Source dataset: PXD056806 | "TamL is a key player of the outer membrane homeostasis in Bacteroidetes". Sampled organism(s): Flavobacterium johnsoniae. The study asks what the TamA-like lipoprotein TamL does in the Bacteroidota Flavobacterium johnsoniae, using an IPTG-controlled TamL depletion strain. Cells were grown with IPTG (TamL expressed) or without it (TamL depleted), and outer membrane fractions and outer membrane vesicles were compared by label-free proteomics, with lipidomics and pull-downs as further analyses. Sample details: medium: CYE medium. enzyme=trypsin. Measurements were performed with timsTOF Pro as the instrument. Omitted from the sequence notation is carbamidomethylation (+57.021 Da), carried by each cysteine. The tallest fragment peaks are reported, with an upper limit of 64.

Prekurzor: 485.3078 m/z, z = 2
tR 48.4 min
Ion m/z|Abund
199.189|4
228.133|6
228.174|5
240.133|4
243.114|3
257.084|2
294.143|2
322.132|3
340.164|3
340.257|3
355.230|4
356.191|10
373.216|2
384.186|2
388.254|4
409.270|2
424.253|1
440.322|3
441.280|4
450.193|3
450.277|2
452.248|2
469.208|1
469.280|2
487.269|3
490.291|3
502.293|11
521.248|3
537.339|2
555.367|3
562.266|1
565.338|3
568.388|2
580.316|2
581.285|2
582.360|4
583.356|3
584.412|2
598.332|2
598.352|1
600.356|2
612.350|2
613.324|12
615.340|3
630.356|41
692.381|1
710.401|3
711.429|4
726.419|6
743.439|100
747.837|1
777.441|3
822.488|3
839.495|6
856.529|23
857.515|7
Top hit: LLLQNLQK
Reliability: almost certain
Calculated monoisotopic mass: 968.6019 Da | Precursor error: -0.8 ppm | Bonds covered: 5 of 7 | Protein: DNA polymerase I (polA, A0A1J7CBA3) | Protein positions: 367-374 | Species: Flavobacterium johnsoniae | Measured neutral mass: 968.601 Da | Residues whose order the peaks leave open: L6-K8
Fragment annotation:
388.254,y3
502.293,y4
630.356,y5
743.439,y6
856.529,y7
340.257,b3
582.360,b5
613.324,y5-NH3
726.419,y6-NH3
839.495,y7-NH3
565.338,b5-NH3
228.133,internal NL
355.230,internal LLQ
356.191,internal LQN